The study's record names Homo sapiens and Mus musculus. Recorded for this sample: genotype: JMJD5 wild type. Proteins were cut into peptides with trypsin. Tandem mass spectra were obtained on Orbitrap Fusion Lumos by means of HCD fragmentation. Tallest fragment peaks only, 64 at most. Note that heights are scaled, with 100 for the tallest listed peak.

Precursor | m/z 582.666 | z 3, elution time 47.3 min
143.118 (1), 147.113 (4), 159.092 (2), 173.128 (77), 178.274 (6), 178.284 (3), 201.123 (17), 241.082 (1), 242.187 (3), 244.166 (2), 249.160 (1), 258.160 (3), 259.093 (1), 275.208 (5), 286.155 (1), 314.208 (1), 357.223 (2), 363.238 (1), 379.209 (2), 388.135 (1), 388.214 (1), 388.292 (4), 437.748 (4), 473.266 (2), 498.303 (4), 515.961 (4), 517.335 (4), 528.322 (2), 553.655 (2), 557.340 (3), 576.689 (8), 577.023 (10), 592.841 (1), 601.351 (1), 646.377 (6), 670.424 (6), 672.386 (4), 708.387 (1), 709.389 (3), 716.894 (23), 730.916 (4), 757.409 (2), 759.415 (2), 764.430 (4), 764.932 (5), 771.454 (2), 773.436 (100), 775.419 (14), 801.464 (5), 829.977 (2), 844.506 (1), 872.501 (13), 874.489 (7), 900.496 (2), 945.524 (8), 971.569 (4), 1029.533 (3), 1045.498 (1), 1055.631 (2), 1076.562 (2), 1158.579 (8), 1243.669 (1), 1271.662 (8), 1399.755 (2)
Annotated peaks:
- 147.113: y1
- 275.208: y2
- 388.292: y3
- 517.335: y4
- 646.377: y5
- 775.419: y6
- 388.214: y6^2+
- 874.489: y7
- 437.748: y7^2+
- 945.524: y8
- 473.266: y8^2+
- 1076.562: y9
- 716.894: y12^2+
- 773.436: y13^2+
- 515.961: y13^3+
- 829.977: y14^2+
- 553.655: y14^3+
- 201.123: b2
- 314.208: b3
- 557.340: b5
- 670.424: b6
- 801.464: b7
- 872.501: b8
- 971.569: b9
- 757.409: y6-H2O
- 379.209: y6-H2O^2+
- 708.387: y12-NH3^2+
- 764.430: y13-H2O^2+
- 173.128: a2
- 844.506: a8
- 241.082: int. EE-H2O
- 242.187: int. LK
- 259.093: int. EE
- 357.223: int. ISR
- 388.135: int. EEE
- 764.932: y13-H2O^2+ iso1
Top candidate: SIISRLMAVEEELKK
Confidence in the match: 0.99
Modified residues: none
Elemental formula: C76H136N20O24S
Calculated monoisotopic mass: 1744.9757 Da
Matched intensity: 79%
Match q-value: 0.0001
Observed mass: 1744.976 Da